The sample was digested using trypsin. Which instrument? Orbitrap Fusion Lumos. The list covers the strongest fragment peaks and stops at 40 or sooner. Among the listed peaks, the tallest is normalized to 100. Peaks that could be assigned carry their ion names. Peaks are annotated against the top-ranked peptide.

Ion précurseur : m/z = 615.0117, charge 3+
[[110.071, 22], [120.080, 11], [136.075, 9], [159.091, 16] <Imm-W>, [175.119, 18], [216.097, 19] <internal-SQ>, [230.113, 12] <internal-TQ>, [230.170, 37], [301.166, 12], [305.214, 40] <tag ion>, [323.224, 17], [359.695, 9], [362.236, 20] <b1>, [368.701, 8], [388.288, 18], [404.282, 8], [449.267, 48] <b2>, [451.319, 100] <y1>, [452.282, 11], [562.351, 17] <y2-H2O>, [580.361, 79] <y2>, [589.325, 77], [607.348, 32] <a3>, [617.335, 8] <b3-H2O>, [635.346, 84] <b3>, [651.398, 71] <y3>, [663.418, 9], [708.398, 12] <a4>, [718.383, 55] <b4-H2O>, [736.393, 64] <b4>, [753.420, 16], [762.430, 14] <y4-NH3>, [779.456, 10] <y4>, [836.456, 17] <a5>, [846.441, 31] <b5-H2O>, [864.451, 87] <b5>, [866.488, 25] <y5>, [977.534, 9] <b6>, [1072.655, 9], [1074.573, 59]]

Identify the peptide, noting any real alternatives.
[TMTpro]-GSWTQLSQAEK[TMTpro] [firm, 99%]

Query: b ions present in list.
b1, b2, b3, b4, b5 and b6.

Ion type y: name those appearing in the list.
y1, y2, y3, y4 and y5.

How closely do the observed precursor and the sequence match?
Referenced to the computed m/z of 615.0117, the error is 0.0 ppm.

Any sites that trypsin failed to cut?
No missed sites.